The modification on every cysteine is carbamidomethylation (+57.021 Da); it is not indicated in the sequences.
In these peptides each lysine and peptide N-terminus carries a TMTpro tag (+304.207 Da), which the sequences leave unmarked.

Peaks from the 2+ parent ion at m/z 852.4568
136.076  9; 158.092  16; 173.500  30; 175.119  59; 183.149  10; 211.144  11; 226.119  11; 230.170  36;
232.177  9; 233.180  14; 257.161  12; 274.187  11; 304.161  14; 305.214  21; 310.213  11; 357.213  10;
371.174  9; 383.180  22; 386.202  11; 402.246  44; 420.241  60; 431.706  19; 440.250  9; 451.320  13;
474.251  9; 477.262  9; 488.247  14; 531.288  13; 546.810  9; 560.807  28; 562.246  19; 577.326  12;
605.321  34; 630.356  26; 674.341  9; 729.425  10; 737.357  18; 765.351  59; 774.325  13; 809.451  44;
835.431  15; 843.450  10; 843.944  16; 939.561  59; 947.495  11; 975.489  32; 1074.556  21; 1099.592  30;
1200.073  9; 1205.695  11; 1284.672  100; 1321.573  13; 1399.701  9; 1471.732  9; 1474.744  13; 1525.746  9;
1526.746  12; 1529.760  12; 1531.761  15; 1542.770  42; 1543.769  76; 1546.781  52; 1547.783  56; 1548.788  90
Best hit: DGQCPLVVEQVR
P(correct): 0.99
Lower-ranked matches: none found
Elemental formula: C66[13C]7H123N19[15N]2O23S
Explained intensity: 48%
Bond coverage: 10 of 11
Protein: Leucine rich repeat containing 47 (Lrrc47, F1LT49)
Measured neutral mass: 1702.899 Da
Stretches of unproven order: P5-L6
Peak labels: y1 (175.119); y2 (274.187); y3 (402.246); y4 (531.288); y5 (630.356); y6 (729.425); y8 (939.561); y9 (1099.592); y11 (1284.672); b1 (420.241); b2 (477.262); b3 (605.321); b4 (765.351); b6 (975.489); b7 (1074.556); y1-NH3 (158.092); y2-NH3 (257.161); a3 (577.326); a4 (737.357); a6 (947.495); precursor-H2O^2 (843.450); precursor-NH3^2 (843.944); internal-PL-CO (183.149); internal-PL (211.144); internal-PLV (310.213); internal-CPL (371.174); tag ion (305.214)

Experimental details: The sample material stems from Rattus norvegicus. Sample conditions: material: whole brain. Enzymatic digestion was performed using trypsin. These are HCD spectra acquired on Orbitrap Fusion.